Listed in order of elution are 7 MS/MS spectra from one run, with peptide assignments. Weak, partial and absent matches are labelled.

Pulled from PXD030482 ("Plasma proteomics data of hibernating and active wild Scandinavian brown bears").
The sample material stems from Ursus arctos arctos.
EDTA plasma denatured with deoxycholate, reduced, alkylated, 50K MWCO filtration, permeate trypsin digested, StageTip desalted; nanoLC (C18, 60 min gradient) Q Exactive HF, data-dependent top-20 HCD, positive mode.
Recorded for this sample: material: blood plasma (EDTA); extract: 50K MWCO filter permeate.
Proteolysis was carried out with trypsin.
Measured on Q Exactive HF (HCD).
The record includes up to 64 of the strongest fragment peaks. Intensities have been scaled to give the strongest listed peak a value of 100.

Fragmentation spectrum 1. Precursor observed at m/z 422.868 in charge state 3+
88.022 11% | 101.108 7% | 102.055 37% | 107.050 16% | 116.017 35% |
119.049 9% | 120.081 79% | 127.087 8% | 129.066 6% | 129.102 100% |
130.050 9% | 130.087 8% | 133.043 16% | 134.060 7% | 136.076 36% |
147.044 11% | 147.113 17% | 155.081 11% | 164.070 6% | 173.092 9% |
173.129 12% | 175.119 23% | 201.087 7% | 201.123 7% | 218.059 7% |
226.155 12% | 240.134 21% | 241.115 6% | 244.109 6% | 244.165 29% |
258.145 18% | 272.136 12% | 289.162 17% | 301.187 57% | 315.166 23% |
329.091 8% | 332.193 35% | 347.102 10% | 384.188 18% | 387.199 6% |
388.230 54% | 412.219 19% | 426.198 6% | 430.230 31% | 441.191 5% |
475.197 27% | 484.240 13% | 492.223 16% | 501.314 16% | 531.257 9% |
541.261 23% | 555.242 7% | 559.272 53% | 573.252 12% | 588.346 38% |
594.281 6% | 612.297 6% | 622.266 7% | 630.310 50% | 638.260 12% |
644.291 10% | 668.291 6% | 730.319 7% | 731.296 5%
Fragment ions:
388.230: y3
588.346: y5
102.055: imm. E
175.119: y1
289.162: y2
501.314: y4
133.043: imm. C(cam)
272.136: y2-NH3
101.108: a1
Proposed peptides: {"KC[Carbamidomethyl]C[Carbamidomethyl]TESLVNR": 0.90}
Formula: C49H87N17O18S2; Order not shown by the fragments: K1-E5

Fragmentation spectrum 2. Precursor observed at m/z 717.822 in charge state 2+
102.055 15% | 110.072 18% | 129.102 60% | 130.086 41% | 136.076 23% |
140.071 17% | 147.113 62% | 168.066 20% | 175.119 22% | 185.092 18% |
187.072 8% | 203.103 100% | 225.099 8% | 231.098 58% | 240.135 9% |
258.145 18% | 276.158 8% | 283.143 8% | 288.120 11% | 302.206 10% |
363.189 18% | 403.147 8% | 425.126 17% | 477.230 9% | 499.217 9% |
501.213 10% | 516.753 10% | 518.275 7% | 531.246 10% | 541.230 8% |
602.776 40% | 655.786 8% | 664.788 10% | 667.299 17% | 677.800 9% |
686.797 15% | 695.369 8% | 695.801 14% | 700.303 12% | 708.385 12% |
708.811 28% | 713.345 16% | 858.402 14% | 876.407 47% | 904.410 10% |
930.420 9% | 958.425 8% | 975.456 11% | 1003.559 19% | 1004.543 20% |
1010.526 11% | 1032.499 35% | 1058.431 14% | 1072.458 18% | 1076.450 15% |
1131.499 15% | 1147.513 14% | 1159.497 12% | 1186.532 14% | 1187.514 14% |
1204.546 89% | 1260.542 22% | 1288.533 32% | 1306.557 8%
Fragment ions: none
Proposed peptides: not identified

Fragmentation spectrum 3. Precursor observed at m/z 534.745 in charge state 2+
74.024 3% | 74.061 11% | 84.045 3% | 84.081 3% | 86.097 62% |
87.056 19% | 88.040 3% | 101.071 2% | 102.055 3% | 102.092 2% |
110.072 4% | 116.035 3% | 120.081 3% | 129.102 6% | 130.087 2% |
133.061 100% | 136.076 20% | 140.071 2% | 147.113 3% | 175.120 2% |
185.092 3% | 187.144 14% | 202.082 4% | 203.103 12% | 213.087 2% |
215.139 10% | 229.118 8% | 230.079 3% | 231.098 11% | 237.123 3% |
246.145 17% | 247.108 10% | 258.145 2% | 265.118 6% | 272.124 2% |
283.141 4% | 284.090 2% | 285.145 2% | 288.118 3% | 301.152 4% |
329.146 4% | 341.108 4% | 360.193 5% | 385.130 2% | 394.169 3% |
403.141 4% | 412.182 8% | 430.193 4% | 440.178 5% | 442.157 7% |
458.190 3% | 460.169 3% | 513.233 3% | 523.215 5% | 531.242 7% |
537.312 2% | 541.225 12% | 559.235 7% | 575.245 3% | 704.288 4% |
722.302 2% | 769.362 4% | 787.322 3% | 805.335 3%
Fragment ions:
133.061: y1
86.097: imm. L/I
136.076: imm. Y
87.056: imm. N
246.145: y2
187.144: internal TL-CO
541.225: b6-H2O
203.103: a2
231.098: b2
74.061: a1
247.108: internal YT-H2O
215.139: internal TL
229.118: y2-NH3
559.235: b6
442.157: b5-H2O
531.242: a6
265.118: internal YT
704.288: b7-H2O
403.141: b4
329.146: internal GDGV
116.035: y1-NH3
237.123: internal YT-CO
230.079: internal GDG
102.055: imm. E
460.169: b5
84.045: imm. E-H2O
88.040: imm. D
288.118: b3
805.335: b8-H2O
385.130: b4-H2O
272.124: internal DGV
213.087: b2-H2O
722.302: b7
Proposed peptides: {"TEGDGVYTLN": 0.99}
Formula: C45H69N11O19; Order not shown by the fragments: T1-E2

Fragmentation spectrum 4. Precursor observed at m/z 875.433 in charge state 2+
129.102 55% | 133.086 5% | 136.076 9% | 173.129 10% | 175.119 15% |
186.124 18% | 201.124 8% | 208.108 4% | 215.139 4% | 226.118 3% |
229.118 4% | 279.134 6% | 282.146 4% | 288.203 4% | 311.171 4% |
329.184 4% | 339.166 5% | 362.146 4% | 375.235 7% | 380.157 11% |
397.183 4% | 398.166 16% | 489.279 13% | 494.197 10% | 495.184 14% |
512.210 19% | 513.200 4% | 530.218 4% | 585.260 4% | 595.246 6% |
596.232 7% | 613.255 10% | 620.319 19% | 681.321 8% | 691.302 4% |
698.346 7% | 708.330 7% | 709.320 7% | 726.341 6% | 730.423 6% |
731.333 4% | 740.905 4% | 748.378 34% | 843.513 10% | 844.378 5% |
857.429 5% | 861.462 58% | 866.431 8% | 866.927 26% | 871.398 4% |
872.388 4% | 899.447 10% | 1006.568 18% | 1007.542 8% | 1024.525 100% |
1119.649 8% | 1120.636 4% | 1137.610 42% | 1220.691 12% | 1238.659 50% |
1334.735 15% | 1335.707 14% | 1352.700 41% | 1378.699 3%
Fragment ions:
1024.525: y8
861.462: y7
1238.659: y10
1137.610: y9
1352.700: y11
748.378: y6
866.927: parent-NH3(2+)
512.210: b5
620.319: y5
186.124: internal GK
398.166: b4
175.119: y1
495.184: b5-NH3
489.279: y4
380.157: b4-H2O
613.255: b6
494.197: b5-H2O
173.129: internal SL-CO
136.076: imm. Y
866.431: parent-H2O(2+)
201.124: internal SL
375.235: y3
698.346: a7
709.320: b7-NH3
708.330: b7-H2O
596.232: b6-NH3
595.246: b6-H2O
726.341: b7
397.183: internal N[Ammonia-loss]GKN
311.171: internal NTL-H2O
288.203: y2
871.398: b8-H2O
215.139: internal TL
740.905: y12(2+)
585.260: a6
329.184: internal NTL
Proposed peptides: {"DN[Ammonia-loss]GKNTLYLQMNSLR": 0.70}

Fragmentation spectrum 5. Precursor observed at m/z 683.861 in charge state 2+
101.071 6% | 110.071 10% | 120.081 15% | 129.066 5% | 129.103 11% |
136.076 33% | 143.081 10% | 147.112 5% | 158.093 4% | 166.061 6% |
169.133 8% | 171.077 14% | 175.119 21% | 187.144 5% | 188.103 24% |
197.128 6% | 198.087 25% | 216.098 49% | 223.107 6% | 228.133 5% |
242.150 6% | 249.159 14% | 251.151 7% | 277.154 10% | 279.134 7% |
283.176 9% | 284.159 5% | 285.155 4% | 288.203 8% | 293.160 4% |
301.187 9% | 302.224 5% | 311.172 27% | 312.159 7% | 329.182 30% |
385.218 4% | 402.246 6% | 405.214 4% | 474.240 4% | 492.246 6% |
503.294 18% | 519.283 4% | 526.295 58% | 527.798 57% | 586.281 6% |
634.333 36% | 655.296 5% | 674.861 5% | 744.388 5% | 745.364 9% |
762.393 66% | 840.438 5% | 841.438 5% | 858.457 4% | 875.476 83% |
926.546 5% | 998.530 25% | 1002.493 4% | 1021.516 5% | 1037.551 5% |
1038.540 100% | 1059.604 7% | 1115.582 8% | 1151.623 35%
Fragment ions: none
Proposed peptides: none found

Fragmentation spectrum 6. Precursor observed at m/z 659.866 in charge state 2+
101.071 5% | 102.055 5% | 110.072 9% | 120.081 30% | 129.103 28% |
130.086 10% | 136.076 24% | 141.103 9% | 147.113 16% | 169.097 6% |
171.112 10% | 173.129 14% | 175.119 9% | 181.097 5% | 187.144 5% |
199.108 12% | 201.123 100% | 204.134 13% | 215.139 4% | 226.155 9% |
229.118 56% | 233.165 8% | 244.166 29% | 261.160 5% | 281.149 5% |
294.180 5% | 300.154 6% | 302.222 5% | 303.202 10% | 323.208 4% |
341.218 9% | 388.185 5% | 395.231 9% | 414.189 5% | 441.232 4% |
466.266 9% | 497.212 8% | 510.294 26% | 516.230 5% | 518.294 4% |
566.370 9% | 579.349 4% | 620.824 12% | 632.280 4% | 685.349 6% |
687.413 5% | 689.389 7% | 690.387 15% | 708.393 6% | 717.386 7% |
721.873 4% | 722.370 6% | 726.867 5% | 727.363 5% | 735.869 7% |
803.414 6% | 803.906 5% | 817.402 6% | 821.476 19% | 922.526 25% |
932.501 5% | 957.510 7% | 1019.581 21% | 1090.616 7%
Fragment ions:
201.123: a2
229.118: b2
129.103: y1-H2O
510.294: y9(2+)
922.526: y8
136.076: imm. Y
1019.581: y9
821.476: y7
147.113: y1
690.387: y6-H2O
204.134: y2
199.108: internal PT
171.112: internal PT-CO
303.202: y3
130.086: y1-NH3
466.266: y4
141.103: internal AP-CO
1090.616: y10
717.386: internal PTLT[Formyl]LY
708.393: y6
169.097: internal AP
722.370: b7-H2O
300.154: b3
187.144: internal TL-CO
181.097: internal PT-H2O
579.349: y5
215.139: internal TL
441.232: internal PTLT[Formyl]
Proposed peptides: {"DIAPTLT[Formyl]LYVGK": 0.90}
Formula: C61H99N13O19; Order not shown by the fragments: D1-I2

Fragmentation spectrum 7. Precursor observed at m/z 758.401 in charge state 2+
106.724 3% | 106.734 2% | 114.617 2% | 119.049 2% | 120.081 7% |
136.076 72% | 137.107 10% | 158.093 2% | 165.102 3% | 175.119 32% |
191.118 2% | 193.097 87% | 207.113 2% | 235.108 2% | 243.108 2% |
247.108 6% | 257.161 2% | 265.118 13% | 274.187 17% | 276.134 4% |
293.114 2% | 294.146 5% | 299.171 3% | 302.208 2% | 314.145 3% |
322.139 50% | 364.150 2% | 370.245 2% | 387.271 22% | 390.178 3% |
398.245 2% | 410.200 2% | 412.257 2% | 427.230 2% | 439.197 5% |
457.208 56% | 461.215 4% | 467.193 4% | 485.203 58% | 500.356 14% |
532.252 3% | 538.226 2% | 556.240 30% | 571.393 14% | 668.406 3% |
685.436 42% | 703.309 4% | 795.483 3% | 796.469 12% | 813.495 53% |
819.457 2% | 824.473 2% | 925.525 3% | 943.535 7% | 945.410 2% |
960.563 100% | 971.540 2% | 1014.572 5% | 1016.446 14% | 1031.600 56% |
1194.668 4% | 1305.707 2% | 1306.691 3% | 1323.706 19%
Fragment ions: none
Proposed peptides: no reliable match